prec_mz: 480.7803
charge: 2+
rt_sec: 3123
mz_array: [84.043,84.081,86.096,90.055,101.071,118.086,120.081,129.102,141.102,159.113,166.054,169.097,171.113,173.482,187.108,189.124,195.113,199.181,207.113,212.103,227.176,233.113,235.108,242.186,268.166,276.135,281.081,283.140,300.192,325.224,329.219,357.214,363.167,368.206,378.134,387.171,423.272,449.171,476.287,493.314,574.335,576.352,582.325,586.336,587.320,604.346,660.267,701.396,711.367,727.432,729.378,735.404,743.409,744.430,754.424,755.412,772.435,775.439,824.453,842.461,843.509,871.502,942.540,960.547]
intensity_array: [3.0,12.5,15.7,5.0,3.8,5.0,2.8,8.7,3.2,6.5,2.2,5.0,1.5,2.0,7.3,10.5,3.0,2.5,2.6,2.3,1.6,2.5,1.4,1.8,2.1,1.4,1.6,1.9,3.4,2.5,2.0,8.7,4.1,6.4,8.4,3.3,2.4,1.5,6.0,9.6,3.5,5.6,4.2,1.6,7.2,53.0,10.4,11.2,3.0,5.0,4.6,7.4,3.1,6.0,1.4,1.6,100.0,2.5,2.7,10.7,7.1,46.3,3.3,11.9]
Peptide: KISFQPAVA [secure]
PTMs: none | Chemical formula: C45H73N11O12 | Precursor mass error: +2.1 ppm | Matched intensity: 69% | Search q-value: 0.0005 | From protein: Integral membrane protein 2C (ITM2C, Q9NQX7) | Protein's organism: Homo sapiens | Observed mass: 959.546 Da | Order not fixed by the main ion series: K1-I2
Peak assignments:
mz,ion
84.081,imm. K-NH3
86.096,imm. L/I
90.055,y1
101.071,imm. Q
120.081,imm. F
141.102,internal-PA-CO
169.097,internal-PA
171.113,y2-H2O
189.124,y2
207.113,internal-SF-CO
235.108,internal-SF
242.186,b2
268.166,internal-PAV
276.135,internal-FQ
329.219,b3
357.214,y4
363.167,internal-SFQ
476.287,b4
576.352,a5
586.336,b5-H2O
587.320,b5-NH3
604.346,b5
701.396,b6
754.424,b7-H2O
755.412,b7-NH3
772.435,b7
843.509,a8
871.502,b8
960.547,parent

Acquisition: Sample organism: Homo sapiens. Data were acquired on peptides that had not been treated with a protease. Measurements were performed with Orbitrap Fusion as the instrument.